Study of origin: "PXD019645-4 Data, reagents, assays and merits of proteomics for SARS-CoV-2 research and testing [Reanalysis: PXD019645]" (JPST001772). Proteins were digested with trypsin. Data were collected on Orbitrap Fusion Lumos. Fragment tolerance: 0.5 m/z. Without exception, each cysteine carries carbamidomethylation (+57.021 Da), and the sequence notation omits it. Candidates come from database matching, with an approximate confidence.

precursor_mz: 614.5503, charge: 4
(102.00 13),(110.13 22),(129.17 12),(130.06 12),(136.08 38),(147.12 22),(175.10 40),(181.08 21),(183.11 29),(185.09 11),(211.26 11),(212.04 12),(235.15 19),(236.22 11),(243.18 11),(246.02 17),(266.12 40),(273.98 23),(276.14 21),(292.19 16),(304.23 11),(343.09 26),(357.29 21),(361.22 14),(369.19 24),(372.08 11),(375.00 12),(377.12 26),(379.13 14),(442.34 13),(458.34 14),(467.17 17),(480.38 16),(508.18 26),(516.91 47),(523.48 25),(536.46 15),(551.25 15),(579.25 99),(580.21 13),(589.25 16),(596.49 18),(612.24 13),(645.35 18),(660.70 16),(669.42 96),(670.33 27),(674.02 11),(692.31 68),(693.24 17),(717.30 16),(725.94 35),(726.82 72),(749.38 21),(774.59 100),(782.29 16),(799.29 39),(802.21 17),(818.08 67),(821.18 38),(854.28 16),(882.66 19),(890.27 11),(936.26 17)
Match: HQLEALESPLCIQHEGHVSDR - 99%
Modifications: only the fixed ones | Chemical formula: C103H163N33O35S | Monoisotopic mass: 2454.1710 Da | Precursor error: +0.4 ppm | Intensity explained: 48% | Bond coverage: 14 of 20 | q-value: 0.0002 | Precursor neutral mass: 2454.172 Da
Ions assigned: y1 (175.10), b2 (266.12), y3 (377.12), b3 (379.13), b4 (508.18), y13³⁺ (516.91), b5 (579.25), b5 13C (580.21), y10²⁺ (589.25), y11²⁺ (669.42), b6 (692.31), b6 13C (693.24), y12²⁺ (725.94), y13²⁺ (774.59), y7-NH3 (782.29), y7 (799.29), y14²⁺ (818.08), y15²⁺ (882.66), y8 (936.26)